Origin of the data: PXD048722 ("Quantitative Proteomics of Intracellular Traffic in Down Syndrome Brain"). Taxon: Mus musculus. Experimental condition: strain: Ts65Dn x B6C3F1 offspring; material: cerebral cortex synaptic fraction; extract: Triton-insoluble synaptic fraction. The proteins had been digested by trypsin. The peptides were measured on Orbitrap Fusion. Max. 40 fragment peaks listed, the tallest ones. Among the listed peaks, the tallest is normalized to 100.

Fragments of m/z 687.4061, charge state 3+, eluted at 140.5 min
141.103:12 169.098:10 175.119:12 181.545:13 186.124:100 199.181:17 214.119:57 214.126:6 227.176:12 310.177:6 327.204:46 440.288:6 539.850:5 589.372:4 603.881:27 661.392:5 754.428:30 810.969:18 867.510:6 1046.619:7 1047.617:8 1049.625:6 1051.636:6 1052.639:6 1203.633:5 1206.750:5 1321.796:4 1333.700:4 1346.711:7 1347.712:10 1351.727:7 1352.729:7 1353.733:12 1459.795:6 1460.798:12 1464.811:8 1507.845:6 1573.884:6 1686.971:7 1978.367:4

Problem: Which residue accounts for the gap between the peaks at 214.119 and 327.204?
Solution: Taking the difference yields 113.085, in agreement with leucine or isoleucine (L/I), residue mass 113.084.

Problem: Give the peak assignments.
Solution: 175.119 = y1+, 186.124 = a2+, 199.181 = internal LL-CO, 214.119 = b2+, 227.176 = internal LL, 310.177 = b3-NH3+, 327.204 = b3+, 440.288 = b4+, 539.850 = y7++, 589.372 = y5+, 603.881 = y9++, 661.392 = y10++, 754.428 = y12++, 810.969 = y13++, 867.510 = y14++, 1206.750 = y9+, 1507.845 = y12+

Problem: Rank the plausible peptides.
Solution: NVLLLGEDGAGK(tmtpro)TSLIR
Match confidence: 0.99

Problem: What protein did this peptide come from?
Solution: Cytoplasmic dynein 1 light intermediate chain 1 (Dync1li1, Q8R1Q8), residues 69 to 85.

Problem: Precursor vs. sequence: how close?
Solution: +0.1 ppm, based on a calculated m/z of 687.4060.